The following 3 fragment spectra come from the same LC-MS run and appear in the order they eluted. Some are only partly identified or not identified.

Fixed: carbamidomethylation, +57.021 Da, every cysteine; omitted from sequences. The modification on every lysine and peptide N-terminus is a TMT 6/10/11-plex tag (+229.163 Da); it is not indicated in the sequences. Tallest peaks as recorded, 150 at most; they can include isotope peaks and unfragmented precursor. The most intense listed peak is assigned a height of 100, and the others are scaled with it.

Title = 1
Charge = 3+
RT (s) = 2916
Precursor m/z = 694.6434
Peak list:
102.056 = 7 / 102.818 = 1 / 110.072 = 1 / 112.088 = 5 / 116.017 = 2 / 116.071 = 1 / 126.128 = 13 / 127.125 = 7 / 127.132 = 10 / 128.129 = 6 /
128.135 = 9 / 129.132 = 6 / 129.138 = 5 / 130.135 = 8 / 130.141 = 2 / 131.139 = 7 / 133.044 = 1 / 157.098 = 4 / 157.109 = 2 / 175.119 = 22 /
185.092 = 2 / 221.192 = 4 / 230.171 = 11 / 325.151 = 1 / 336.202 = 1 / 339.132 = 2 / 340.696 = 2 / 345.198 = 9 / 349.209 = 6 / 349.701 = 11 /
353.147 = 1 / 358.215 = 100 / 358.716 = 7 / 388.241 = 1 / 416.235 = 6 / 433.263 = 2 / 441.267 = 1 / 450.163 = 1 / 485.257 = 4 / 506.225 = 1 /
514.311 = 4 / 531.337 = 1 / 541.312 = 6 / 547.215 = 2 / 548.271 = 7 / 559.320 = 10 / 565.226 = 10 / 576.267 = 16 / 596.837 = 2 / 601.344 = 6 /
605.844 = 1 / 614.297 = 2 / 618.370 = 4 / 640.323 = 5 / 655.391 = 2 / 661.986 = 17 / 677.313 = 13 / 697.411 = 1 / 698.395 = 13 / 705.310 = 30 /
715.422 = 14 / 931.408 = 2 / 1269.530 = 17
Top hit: DACEPES(+79.97)GPDPSTVRR
ID confidence: high
Fragment annotation: 358.215 -> y6++; 705.310 -> b4; 175.119 -> y1; 661.986 -> prec-H3PO4+++; 1269.530 -> b10-H3PO4; 576.267 -> b3; 715.422 -> y6; 126.128 -> tag reporter; 698.395 -> y6-NH3; 677.313 -> a4; 349.701 -> y6-NH3++; 230.171 -> cleaved tag; 127.132 -> tag reporter; 128.135 -> tag reporter; 345.198 -> b1; 130.135 -> tag reporter; 127.125 -> tag reporter; 102.056 -> imm(E); 548.271 -> a3; 131.139 -> tag reporter; 358.716 -> y6++ iso1; 541.312 -> PSTVR internal; 416.235 -> b2; 129.132 -> tag reporter; 601.344 -> y5-NH3; 349.209 -> y6-H2O++; 128.129 -> tag reporter; 640.323 -> y12-H3PO4++; 112.088 -> imm(R-NH3); 129.138 -> tag reporter; 514.311 -> y4-NH3; 618.370 -> y5; 157.098 -> PS-CO internal; 931.408 -> b6; 185.092 -> PS internal; 130.141 -> tag reporter; 157.109 -> y1-H2O; 697.411 -> y6-H2O; 388.241 -> a2; 531.337 -> y4; 133.044 -> imm(C(cam))

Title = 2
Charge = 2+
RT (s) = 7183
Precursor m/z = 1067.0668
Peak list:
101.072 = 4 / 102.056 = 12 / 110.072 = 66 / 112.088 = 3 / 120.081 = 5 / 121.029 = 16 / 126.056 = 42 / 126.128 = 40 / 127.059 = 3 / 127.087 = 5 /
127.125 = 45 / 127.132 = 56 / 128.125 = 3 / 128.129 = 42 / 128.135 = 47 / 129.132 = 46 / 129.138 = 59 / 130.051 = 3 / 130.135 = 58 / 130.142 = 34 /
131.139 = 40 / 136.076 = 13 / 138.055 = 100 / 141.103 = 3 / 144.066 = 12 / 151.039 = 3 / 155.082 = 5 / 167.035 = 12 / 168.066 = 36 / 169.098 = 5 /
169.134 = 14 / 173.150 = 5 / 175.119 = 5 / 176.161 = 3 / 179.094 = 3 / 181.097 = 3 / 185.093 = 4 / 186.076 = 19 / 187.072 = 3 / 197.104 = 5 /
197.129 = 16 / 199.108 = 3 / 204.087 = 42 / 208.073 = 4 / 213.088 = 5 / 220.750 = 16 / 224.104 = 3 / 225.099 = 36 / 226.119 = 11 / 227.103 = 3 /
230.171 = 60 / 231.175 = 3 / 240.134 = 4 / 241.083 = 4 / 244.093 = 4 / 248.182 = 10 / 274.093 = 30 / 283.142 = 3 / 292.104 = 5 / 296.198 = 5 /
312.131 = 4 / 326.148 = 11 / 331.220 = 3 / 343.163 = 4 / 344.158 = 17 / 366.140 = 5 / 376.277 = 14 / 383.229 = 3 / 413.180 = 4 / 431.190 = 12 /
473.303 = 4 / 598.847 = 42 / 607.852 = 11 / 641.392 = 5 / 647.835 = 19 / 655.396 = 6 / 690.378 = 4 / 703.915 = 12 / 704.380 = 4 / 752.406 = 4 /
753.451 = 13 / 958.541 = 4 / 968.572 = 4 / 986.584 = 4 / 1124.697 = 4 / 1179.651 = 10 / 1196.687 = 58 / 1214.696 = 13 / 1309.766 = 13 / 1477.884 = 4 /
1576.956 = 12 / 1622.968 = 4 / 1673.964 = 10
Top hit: SRLS(+79.97)AIEIDIPVVSHST
ID confidence: medium
Could also be: S(+79.97)RLSAIEIDIPVVSHST, very low
Fragment annotation, taking the likeliest candidate: 110.072 -> imm(H); 230.171 -> cleaved tag; 129.138 -> tag reporter; 1196.687 -> b9-H3PO4; 130.135 -> tag reporter; 127.132 -> tag reporter; 128.135 -> tag reporter; 129.132 -> tag reporter; 127.125 -> tag reporter; 128.129 -> tag reporter; 598.847 -> b9-H3PO4++; 131.139 -> tag reporter; 126.128 -> tag reporter; 130.142 -> tag reporter; 647.835 -> b9++; 344.158 -> y3; 753.451 -> b12-H3PO4++; 1309.766 -> b10-H3PO4; 703.915 -> b11-H3PO4++; 102.056 -> y1-H2O; 431.190 -> y4; 326.148 -> y3-H2O; 1179.651 -> b8; 655.396 -> b10-H3PO4++; 296.198 -> PVV internal; 413.180 -> y4-H2O; 473.303 -> b2; 968.572 -> b7-H3PO4; 958.541 -> b16-H3PO4++; 704.380 -> b10++; 312.131 -> SHS internal; 383.229 -> PVVS internal; 231.175 -> cleaved tag iso1; 128.125 -> tag reporter; 112.088 -> imm(R-NH3)

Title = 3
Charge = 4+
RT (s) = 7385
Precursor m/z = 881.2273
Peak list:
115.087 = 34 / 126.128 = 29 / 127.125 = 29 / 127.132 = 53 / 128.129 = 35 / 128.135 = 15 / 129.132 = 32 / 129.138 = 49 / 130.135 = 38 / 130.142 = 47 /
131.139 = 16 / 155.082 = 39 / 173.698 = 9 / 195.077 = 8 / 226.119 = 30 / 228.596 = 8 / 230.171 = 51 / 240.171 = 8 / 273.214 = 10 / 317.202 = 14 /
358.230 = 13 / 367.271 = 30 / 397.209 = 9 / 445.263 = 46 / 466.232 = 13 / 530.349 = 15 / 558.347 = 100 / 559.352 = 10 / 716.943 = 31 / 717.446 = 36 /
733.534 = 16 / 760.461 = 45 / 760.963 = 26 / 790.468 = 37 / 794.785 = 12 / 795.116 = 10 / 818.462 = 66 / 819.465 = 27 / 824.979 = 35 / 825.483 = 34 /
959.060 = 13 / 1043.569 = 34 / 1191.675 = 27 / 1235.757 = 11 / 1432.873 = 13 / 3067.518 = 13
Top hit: QSLPYPQPGLES(+79.97)PGIESPTSSVLDKK
ID confidence: fairly high
Fragment annotation: 558.347 -> b3; 818.462 -> b5; 127.132 -> tag reporter; 230.171 -> cleaved tag; 129.138 -> tag reporter; 130.142 -> tag reporter; 445.263 -> b2; 760.461 -> y10++; 155.082 -> PG internal; 130.135 -> tag reporter; 790.468 -> a5; 717.446 -> y9++ iso1; 824.979 -> y11++; 128.129 -> tag reporter; 1043.569 -> b7; 825.483 -> y11++ iso1; 129.132 -> tag reporter; 716.943 -> y9++; 367.271 -> y2++; 226.119 -> PQ internal; 127.125 -> tag reporter; 126.128 -> tag reporter; 819.465 -> b5 iso1; 760.963 -> y10++ iso1; 733.534 -> y2; 131.139 -> tag reporter; 530.349 -> a3; 128.135 -> tag reporter; 358.230 -> b1; 1432.873 -> y9; 559.352 -> b3 iso1; 397.209 -> PGLE internal

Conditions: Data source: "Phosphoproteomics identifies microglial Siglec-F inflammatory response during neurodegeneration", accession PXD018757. Sample origin: Mus musculus. Conditions of this sample: method: TMT labelled, phosphopeptide enrichment, LC-MS/MS. Proteolysis was carried out with trypsin. Fragmented using HCD.